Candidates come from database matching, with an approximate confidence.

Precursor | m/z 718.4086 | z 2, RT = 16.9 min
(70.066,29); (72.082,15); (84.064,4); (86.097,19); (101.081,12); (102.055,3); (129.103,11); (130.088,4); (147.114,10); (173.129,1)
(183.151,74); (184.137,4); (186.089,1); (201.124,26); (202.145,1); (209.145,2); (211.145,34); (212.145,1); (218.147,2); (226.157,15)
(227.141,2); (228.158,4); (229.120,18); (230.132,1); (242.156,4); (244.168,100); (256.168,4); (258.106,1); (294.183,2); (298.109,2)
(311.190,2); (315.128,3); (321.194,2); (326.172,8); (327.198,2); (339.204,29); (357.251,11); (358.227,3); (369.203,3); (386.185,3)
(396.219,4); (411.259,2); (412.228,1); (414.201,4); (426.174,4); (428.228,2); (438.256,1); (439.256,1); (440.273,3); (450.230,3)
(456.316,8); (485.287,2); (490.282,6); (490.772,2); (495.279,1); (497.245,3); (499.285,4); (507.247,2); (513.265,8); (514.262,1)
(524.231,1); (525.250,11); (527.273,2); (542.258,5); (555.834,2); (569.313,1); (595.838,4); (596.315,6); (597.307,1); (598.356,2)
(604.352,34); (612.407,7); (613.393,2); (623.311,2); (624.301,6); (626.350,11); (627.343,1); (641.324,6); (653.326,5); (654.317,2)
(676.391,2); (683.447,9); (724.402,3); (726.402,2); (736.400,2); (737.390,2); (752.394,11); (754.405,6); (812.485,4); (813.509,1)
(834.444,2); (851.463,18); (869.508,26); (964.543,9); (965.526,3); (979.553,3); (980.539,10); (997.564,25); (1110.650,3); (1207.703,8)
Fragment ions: 147.114: y1; 244.168: y2; 357.251: y3; 456.316: y4; 612.407: y6; 683.447: y7; 812.485: y8; 869.508: y9; 997.564: y10; 499.285: y10++; 1110.650: y11; 555.834: y11++; 1207.703: y12; 604.352: y12++; 229.120: b2; 326.172: b3; 439.256: b4; 129.103: y1-H2O; 130.088: y1-NH3; 226.157: y2-H2O; 227.141: y2-NH3; 979.553: y10-H2O; 490.282: y10-H2O++; 490.772: y10-NH3++; 595.838: y12-NH3++; 201.124: a2; 411.259: a4; 183.151: internal PI-CO; 186.089: internal QG; 211.145: internal PI; 256.168: internal GVV; 258.106: internal GEA; 315.128: internal QGE; 327.198: internal AGVV; 339.204: internal PIQ; 396.219: internal PIQG; 70.066: immonium P; 72.082: immonium V; 86.097: immonium L/I; 102.055: immonium E; 212.145: internal PI iso1
Hits: {"VEPIQGEAGVVIPK": "99%"}
Modifications: none
Elemental formula: C65H110N16O20
Calculated monoisotopic mass: 1434.8082 Da
Precursor error: -3.9 ppm
Cleavages seen: 11 of 13
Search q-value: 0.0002
Neutral mass: 1434.803 Da
Order not fixed by the main ion series: V1-E2, G9-V10

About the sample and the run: Sample origin: Apis mellifera. Sample conditions: material: sperm; time: adult male, 2-3 weeks after emergence; method: MudPIT, strong cation exchange then C18, Agilent QTOF. Proteins were cut into peptides with trypsin.